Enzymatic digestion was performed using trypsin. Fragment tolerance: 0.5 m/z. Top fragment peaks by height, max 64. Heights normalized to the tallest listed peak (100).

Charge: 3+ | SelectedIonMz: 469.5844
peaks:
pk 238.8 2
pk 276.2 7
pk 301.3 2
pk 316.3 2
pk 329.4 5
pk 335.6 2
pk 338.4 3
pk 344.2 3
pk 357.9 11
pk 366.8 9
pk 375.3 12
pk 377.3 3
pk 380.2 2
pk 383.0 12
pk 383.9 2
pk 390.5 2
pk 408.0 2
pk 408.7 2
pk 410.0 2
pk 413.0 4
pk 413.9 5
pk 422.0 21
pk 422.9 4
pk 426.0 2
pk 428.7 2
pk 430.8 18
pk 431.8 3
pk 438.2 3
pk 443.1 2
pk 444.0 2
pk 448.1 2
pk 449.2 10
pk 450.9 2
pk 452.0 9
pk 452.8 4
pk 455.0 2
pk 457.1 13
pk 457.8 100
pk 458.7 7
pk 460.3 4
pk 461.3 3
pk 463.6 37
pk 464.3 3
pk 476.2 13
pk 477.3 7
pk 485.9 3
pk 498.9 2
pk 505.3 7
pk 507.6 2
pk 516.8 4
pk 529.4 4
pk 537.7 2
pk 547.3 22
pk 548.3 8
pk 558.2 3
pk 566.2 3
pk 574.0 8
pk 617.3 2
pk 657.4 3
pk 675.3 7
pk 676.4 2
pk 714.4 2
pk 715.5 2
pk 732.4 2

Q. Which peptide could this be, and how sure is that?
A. LEHGPPTQATVTR
Match confidence: 99%
Other contenders: none

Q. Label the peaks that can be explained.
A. 276.2 is y2; 357.9 is b7-H2O++; 366.8 is b7++; 375.3 is y3; 430.8 is b8++; 457.1 is b9-H2O++; 463.6 is p-H2O+++; 476.2 is y4; 547.3 is y5; 548.3 is y5 M+1; 566.2 is b11++; 675.3 is y6; 676.4 is y6 M+1; 732.4 is b7

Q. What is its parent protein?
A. pyruvate dehydrogenase (acetyl-transferring) (CGI_10004181, K1QI11), residues 45 to 57; it is shared, with other genes numbering 3.